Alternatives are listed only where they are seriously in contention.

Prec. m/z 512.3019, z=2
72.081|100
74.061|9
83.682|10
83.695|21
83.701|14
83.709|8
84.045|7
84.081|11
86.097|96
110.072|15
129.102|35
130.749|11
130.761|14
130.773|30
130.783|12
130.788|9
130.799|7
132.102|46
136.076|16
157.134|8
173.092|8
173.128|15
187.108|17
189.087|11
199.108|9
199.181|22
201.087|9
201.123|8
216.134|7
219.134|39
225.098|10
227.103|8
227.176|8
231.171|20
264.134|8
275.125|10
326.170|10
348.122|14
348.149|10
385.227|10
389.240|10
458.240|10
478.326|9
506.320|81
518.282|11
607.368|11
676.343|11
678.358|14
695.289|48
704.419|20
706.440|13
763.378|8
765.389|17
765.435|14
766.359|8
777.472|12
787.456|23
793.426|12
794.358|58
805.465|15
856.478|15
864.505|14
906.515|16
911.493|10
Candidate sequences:
* RHVLPTTSL (99%)
Modifications: none | Chemical formula: C45H78N14O13 | Mass error: +1.9 ppm | Share of listed intensity explained: 41% | Cleavages seen: 4 of 8 | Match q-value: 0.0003 | From protein: CREB-regulated transcription coactivator 2 (CRTC2, Q53ET0) | Position in protein: 379-387 | Protein's organism: Homo sapiens
Interpreted peaks:
mz,ion
72.081,immonium V
86.097,immonium L/I
506.320,b4
132.102,y1
219.134,y2
787.456,b7-H2O
704.419,b6
110.072,immonium H
805.465,b7
777.472,a7
518.282,y5
74.061,immonium T
478.326,a4
201.123,y2-H2O

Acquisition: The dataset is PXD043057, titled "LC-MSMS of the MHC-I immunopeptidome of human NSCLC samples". The sample was obtained from Homo sapiens. The sample: material: lung tumor tissue; clinical group: non-small cell lung carcinoma; extract: MHC class I immunoprecipitation (W6/32), eluted peptides. Prep note: protease digestion skipped. What were the spectra measured on? orbitrap.